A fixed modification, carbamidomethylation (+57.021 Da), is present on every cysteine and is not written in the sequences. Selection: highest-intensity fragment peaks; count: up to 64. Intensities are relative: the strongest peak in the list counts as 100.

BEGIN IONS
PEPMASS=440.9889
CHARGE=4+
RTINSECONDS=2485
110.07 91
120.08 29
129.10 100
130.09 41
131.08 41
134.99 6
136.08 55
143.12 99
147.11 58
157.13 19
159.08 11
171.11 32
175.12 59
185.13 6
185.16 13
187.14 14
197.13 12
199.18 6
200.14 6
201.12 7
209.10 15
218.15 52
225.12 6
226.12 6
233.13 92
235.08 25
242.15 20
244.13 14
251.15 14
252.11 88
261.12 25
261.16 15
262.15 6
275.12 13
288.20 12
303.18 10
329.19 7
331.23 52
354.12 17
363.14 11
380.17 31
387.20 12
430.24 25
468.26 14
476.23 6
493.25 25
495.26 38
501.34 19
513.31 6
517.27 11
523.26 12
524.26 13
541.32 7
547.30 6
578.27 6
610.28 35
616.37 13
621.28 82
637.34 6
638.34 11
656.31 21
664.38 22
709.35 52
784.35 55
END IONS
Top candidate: NHQLYKPYTN[Deamidated]GIIAK
Confidence: very high
Close rivals: none
Modifications: deamidation on N10
Elemental formula: C81H125N21O23
Precursor mass error: +0.4 ppm
Explained intensity: 40%
Bonds covered: 9 of 14
Organism: Homo sapiens
Residues whose order the peaks leave open: N1-H2, K6-T9, G11-I12
Matched peaks: 147.11 [y(1)], 218.15 [y(2)], 331.23 [y(3)], 501.34 [y(5)], 616.37 [y(6)], 252.11 [b(2)], 380.17 [b(3)], 493.25 [b(4)], 656.31 [b(5)], 129.10 [y(1)-H2O], 130.09 [y(1)-NH3], 200.14 [y(2)-H2O], 201.12 [y(2)-NH3], 235.08 [b(2)-NH3], 363.14 [b(3)-NH3], 476.23 [b(4)-NH3], 110.07 [imm. H], 136.08 [imm. Y]

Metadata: The sample derives from Homo sapiens. Digestion enzyme: trypsin. Fragmentation was done with HCD.